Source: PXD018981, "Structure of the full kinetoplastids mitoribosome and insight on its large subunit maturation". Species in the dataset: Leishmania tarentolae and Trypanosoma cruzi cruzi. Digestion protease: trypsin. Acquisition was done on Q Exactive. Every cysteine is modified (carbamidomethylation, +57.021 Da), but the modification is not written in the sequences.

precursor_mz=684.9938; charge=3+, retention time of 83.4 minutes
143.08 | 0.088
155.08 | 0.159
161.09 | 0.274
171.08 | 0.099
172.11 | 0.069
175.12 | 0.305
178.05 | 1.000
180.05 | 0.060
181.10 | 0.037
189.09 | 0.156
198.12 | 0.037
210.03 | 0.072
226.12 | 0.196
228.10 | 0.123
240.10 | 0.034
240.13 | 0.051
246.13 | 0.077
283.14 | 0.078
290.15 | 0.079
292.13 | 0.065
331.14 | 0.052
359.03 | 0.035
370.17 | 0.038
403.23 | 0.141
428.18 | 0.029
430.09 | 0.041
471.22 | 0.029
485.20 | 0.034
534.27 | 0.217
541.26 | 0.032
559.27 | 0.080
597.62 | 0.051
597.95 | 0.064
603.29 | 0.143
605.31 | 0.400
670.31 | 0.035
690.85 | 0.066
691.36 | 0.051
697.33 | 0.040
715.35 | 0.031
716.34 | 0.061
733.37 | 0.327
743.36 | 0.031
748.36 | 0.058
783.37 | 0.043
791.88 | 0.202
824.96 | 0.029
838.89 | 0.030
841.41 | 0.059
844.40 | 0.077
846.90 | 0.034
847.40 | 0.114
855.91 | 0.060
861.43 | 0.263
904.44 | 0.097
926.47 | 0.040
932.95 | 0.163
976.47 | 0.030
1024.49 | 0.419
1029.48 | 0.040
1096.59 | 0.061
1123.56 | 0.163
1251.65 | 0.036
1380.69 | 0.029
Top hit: TSGPQSDEKVYQQAMLDR 0.99
PTMs: none
Calculated monoisotopic mass: 2051.9582 Da
Error: +0.7 ppm
Explained intensity: 69%
Bonds covered: 17 of 17
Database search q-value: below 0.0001
Observed mass: 2051.960 Da
Peak labels:
m/z 1024.49: y8
m/z 605.31: y5
m/z 733.37: y6
m/z 175.12: y1
m/z 161.09: a2
m/z 861.43: y7
m/z 534.27: y4
m/z 791.88: y13++
m/z 226.12: internal PQ
m/z 1123.56: y9
m/z 932.95: y16++
m/z 155.08: internal GP
m/z 189.09: b2
m/z 603.29: y15+++
m/z 403.23: y3
m/z 228.10: b3-H2O
m/z 847.40: y14-NH3++
m/z 171.08: b2-H2O
m/z 904.44: y15++
m/z 290.15: y2
m/z 283.14: internal GPQ
m/z 844.40: y7-NH3
m/z 690.85: y11++
m/z 292.13: internal YQ
m/z 716.34: y6-NH3
m/z 855.91: y14++
m/z 748.36: y12++
m/z 331.14: internal QAM
m/z 783.37: y13-NH3++
m/z 1029.48: b10
m/z 370.17: internal SGPQ
m/z 198.12: internal PQ-CO
m/z 1251.65: y10
m/z 846.90: y14-H2O++
m/z 715.35: y6-H2O
m/z 976.47: y17++
m/z 1380.69: y11
m/z 471.22: b5
m/z 428.18: internal PQSD